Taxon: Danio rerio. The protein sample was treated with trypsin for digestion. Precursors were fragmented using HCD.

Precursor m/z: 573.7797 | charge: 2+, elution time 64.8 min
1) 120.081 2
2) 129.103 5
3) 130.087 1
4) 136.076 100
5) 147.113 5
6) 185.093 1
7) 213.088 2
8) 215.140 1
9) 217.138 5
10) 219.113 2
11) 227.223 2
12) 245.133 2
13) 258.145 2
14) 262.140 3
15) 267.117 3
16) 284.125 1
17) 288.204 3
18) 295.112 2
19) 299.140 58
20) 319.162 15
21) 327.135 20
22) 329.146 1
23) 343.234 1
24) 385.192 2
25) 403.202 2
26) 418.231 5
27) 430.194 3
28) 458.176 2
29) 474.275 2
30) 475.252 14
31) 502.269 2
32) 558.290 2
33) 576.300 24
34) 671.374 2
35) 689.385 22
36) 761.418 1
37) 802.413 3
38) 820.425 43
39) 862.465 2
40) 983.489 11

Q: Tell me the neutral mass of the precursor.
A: Using (m/z − 1.00728) × 2, the mass is 1145.545 Da.

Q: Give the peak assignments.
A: y1 (147.113), y2 (262.140), y3 (319.162), y4 (418.231), y5 (475.252), y6 (576.300), y7 (689.385), y8 (820.425), y9 (983.489), b2 (327.135), b3 (458.176), y1-H2O (129.103), y1-NH3 (130.087), y6-H2O (558.290), y7-H2O (671.374), y8-H2O (802.413), a2 (299.140), LT internal (215.140), ML-CO internal (217.138), ML internal (245.133), TGV internal (258.145), YM-CO internal (267.117), YM internal (295.112), GVGD internal (329.146), MLTG internal (403.202), Imm-Y (136.076)

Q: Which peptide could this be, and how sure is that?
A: YYMLTGVGDK, confident, 99%

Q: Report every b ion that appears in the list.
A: b2 and b3.

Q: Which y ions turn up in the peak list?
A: y1, y2, y3, y4, y5, y6, y7, y8 and y9.